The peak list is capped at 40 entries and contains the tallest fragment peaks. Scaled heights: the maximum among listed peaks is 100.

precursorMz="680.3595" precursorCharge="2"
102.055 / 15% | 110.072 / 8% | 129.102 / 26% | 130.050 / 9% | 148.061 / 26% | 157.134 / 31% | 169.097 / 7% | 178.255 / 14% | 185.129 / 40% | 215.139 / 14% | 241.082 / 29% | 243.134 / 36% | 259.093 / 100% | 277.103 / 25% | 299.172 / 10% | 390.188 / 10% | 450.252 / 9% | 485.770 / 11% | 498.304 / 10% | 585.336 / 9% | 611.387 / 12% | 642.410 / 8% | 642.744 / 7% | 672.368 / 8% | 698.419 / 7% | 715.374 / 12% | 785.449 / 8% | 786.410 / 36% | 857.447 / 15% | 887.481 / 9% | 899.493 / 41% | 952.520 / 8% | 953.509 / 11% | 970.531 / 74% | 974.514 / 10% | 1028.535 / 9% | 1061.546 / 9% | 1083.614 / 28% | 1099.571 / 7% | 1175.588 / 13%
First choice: IANSSGKGALALEE
Confidence in the match: 0.99
Modified residues: none | Explained intensity: 76% | Cleavages seen: 10 of 13 | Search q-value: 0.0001 | Taxon: Homo sapiens | Observed mass: 1358.704 Da
Matched peaks:
y1 +E 148.061
y2 +E 277.103
y3 +L 390.188
y9 887.481
y10 +S 974.514
y11 +S 1061.546
y12 +N 1175.588
b2 +IA 185.129
b3 +N 299.172
b8 715.374
b9 +A 786.410
b10 +L 899.493
b10++ 450.252
b11 +A 970.531
b11++ 485.770
b12 +L 1083.614
y1-H2O 130.050
y2-H2O 259.093
b11-H2O 952.520
b11-NH3 953.509
a2 157.134
int. LE-CO 215.139
int. LE 243.134
immonium E 102.055

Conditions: The analysed material came from Homo sapiens. Sample conditions: material: cell lysate affinity pull-down; extract: anti-HA pull-down. Protein cleavage by Glu-C. Mass spectrometer: Orbitrap Fusion Lumos. Fragmentation method: HCD.